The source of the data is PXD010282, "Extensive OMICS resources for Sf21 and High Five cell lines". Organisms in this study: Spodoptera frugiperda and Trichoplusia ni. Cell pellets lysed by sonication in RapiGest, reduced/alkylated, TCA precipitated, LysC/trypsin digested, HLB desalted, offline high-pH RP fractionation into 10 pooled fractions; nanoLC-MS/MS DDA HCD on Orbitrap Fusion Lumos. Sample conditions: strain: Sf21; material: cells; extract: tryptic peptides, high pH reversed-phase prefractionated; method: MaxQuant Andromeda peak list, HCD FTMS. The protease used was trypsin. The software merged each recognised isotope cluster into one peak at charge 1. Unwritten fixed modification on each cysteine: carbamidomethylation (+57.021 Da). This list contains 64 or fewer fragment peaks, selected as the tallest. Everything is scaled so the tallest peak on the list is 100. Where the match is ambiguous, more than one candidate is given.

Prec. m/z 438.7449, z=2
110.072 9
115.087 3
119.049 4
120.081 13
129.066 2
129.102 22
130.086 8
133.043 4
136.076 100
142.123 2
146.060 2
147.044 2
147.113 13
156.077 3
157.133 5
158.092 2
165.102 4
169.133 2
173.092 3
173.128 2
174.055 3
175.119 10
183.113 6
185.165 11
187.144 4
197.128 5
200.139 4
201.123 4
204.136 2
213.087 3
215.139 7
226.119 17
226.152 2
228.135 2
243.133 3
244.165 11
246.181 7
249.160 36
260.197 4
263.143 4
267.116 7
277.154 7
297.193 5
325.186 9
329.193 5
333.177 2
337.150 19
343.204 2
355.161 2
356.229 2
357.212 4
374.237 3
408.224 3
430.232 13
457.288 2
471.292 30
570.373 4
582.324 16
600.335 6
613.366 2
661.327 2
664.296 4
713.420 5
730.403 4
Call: YLEPQVK
Conf.: confident
Matched intensity: 66%; Backbone bonds with an ion: 6 of 6; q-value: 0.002; Precursor neutral mass: 875.475 Da; Residues whose order the peaks leave open: none
Fragment matches:
129.102: y(1)-H2O+
130.086: y(1)-NH3+
136.076: Imm-Y
147.113: y(1)+
200.139: QV-CO internal
215.139: LE-CO internal
226.119: PQ internal
228.135: QV internal
243.133: LE internal
246.181: y(2)+
249.160: a(2)+
277.154: b(2)+
325.186: PQV internal
337.150: EPQ-H2O internal
355.161: EPQ internal
356.229: y(3)-H2O+
357.212: y(6)++
374.237: y(3)+
430.232: prec-NH3++
471.292: y(4)+
582.324: y(5)-H2O+
600.335: y(5)+
713.420: y(6)+